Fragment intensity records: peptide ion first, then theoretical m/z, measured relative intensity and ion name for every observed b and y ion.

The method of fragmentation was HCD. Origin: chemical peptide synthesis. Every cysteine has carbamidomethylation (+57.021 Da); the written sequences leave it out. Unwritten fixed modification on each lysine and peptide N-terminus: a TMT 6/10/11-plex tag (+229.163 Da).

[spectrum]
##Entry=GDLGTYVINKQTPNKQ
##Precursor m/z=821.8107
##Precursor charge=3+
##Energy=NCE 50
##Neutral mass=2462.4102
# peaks
#1 402.2186	100 b2
#2 673.3718	29 b5
#3 572.3242	26 b4
#4 836.4351	21 b6
#5 287.1917	16 b1
#6 515.3027	15 b3
#7 715.4300	10 y4
#8 935.5035	10 b7
#9 504.3343	7 y2
#10 618.3773	4 y3
#11 1048.5876	3 b8
#12 816.4777	2 y5
#13 1162.6306	2 b9
#14 147.0764	1 y1

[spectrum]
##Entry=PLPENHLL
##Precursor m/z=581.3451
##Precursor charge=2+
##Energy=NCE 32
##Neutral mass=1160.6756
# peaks
#1 459.2558	100 b6²⁺
#2 780.4453	81 b5
#3 515.7978	28 b7²⁺
#4 440.3070	13 b2
#5 666.4024	13 b4
#6 917.5042	10 b6
#7 245.1860	5 y2
#8 382.2449	5 y3
#9 722.3832	3 y6
#10 132.1019	2 y1
#11 496.2878	2 y4

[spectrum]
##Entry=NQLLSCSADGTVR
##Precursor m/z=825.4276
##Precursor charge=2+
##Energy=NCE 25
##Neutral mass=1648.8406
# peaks
#1 432.2565	100 y4
#2 1218.5986	66 b9
#3 698.4398	22 b4
#4 585.3558	20 b3
#5 952.4153	17 y9
#6 1065.4994	16 y10
#7 175.1190	15 y1
#8 472.2717	14 b2
#9 344.2131	11 b1
#10 1178.5834	9 y11
#11 1306.6420	8 y12
#12 785.4719	7 b5
#13 1475.7362	7 b12
#14 865.3832	5 y8
#15 1376.6677	5 b11
#16 945.5025	4 b6
#17 1032.5345	4 b7
#18 1103.5717	4 b8
#19 705.3526	3 y7
#20 274.1874	2 y2
#21 547.2834	2 y5
#22 618.3206	2 y6
#23 1275.6201	2 b10

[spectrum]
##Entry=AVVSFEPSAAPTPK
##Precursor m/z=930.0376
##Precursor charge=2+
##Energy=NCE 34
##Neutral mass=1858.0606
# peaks
#1 473.3285	100 y2
#2 400.2757	51 b2
#3 671.4290	49 y4
#4 862.4872	40 b6
#5 499.3441	37 b3
#6 301.2073	30 b1
#7 997.5880	24 y8
#8 586.3762	23 b4
#9 733.4446	13 b5
#10 376.2757	12 y1
#11 742.4661	12 y5
#12 1188.6462	9 b10
#13 1117.6091	5 b9
#14 813.5032	4 y6
#15 574.3762	3 y3
#16 1046.5720	3 b8
#17 1126.6306	3 y9
#18 1360.7310	3 y11
#19 900.5352	2 y7
#20 1273.6990	2 y10
#21 1386.7467	2 b12
#22 959.5400	1 b7
#23 1459.7994	1 y12

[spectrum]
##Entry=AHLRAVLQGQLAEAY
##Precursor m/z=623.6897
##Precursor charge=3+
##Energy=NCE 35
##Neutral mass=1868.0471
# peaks
#1 652.3934	100 b10²⁺
#2 708.9355	36 b11²⁺
#3 182.0812	31 y1
#4 744.4540	25 b12²⁺
#5 559.8535	18 b8²⁺
#6 808.9753	17 b13²⁺
#7 588.3641	16 b9²⁺
#8 253.1183	12 y2
#9 495.8241	9 b7²⁺
#10 439.2821	5 b6²⁺
#11 301.2073	3 b1
#12 551.3503	2 b3
#13 844.4939	2 b14²⁺
#14 1303.7797	2 b10
#15 354.2293	1 b4²⁺
#16 877.5569	1 b6
#17 990.6410	1 b7
#18 1175.7211	1 b9

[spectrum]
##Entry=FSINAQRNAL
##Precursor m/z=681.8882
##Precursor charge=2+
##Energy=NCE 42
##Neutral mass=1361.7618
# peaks
#1 691.3976	100 b4
#2 464.2707	84 b2
#3 577.3547	58 b3
#4 377.2386	48 b1
#5 762.4348	47 b5
#6 986.5378	40 y9
#7 523.8008	28 b7²⁺
#8 890.4933	25 b6
#9 786.4217	24 y7
#10 672.3787	17 y6
#11 473.2831	15 y4
#12 899.5057	15 y8
#13 580.8223	11 b8²⁺
#14 601.3416	11 y5
#15 616.3409	9 b9²⁺
#16 203.1390	6 y2
#17 132.1019	4 y1

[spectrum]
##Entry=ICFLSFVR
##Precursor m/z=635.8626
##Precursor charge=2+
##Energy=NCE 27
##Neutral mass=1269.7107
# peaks
#1 175.1190	100 y1
#2 343.2543	54 b1
#3 928.4709	46 y7
#4 997.5378	33 b6
#5 1096.6062	28 b7
#6 850.4694	25 b5
#7 763.4374	16 b4
#8 650.3533	15 b3
#9 503.2849	14 b2
#10 621.3719	13 y5
#11 508.2878	6 y4
#12 768.4403	6 y6
#13 274.1874	4 y2
#14 421.2558	4 y3

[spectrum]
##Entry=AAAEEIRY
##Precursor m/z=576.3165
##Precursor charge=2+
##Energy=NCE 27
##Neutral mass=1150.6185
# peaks
#1 701.3668	100 b5
#2 451.2664	66 y3
#3 485.7796	27 b7²⁺
#4 572.3242	25 b4
#5 814.4508	14 b6
#6 580.3090	11 y4
#7 851.4258	11 y7
#8 301.2073	9 b1
#9 443.2816	7 b3
#10 372.2444	6 b2
#11 182.0812	5 y1
#12 780.3887	5 y6
#13 709.3515	3 y5

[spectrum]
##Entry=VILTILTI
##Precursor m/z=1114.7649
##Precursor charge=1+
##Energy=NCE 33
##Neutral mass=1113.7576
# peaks
#1 656.4544	100 b4
#2 442.3227	62 b2
#3 555.4067	59 b3
#4 769.5385	58 b5
#5 882.6226	48 b6
#6 329.2386	47 b1
#7 983.6702	18 b7
#8 233.1496	1 y2

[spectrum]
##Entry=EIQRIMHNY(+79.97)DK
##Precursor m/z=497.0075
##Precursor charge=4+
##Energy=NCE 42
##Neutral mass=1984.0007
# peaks
#1 378.7319	100 b4²⁺
#2 376.2757	92 y1
#3 500.7942	89 b6²⁺
#4 491.3027	53 y2
#5 569.3237	49 b7²⁺
#6 435.2740	39 b5²⁺
#7 359.2128	38 b1
#8 472.2969	21 b2
#9 417.8992	17 b8³⁺
#10 734.3323	17 y3
#11 626.3451	11 b8²⁺
#12 600.3555	10 b3
#13 379.8849	7 b7³⁺
#14 493.2207	7 y5²⁺
#15 848.3752	6 y4
#16 1000.5811	5 b6
#17 498.9091	4 b9³⁺
#18 537.2513	3 b10³⁺
#19 424.6913	2 y4²⁺
#20 558.7410	2 y6²⁺
#21 805.3734	2 b10²⁺
#22 813.9049	2 y10²⁺
#23 869.5406	2 b5
#24 542.9390	1 y10³⁺
#25 747.8599	1 b9²⁺

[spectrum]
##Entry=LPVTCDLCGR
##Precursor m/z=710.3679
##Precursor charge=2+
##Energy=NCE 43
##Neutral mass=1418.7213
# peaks
#1 343.2543	100 b1
#2 505.2551	95 y4
#3 175.1190	41 y1
#4 1077.4816	30 y9
#5 539.3754	17 b3
#6 915.4807	16 b6
#7 232.1404	15 y2
#8 392.1711	14 y3
#9 881.3604	14 y7
#10 440.3070	9 b2
#11 620.2820	9 y5
#12 640.4232	6 b4
#13 780.3127	6 y6
#14 980.4288	6 y8

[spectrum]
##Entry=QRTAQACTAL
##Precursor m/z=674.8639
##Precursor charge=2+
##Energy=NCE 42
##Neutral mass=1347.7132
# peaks
#1 523.2742	100 b7²⁺
#2 407.7403	65 b5²⁺
#3 573.7980	51 b8²⁺
#4 443.2588	28 b6²⁺
#5 814.4733	28 b5
#6 132.1019	26 y1
#7 203.1390	23 y2
#8 885.5104	18 b6
#9 686.4147	16 b4
#10 609.3165	14 b9²⁺
#11 358.2288	11 b1
#12 1045.5410	8 b7
#13 991.4990	6 y9
#14 1146.5887	6 b8
#15 615.3776	4 b3
#16 304.1867	3 y3

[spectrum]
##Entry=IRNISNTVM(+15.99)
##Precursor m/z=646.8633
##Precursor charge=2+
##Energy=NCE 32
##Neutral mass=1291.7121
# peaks
#1 514.8062	100 b7²⁺
#2 564.3403	78 b8²⁺
#3 166.0532	45 y1
#4 1028.6050	36 b7
#5 464.2823	23 b6²⁺
#6 927.5573	20 b6
#7 1127.6735	17 b8
#8 265.1216	13 y2
#9 813.5144	7 b5
#10 407.2608	5 b5²⁺
#11 726.4824	5 b4
#12 343.2543	4 b1
#13 613.3983	4 b3
#14 499.3554	3 b2
#15 363.7448	2 b4²⁺
#16 950.4724	2 y8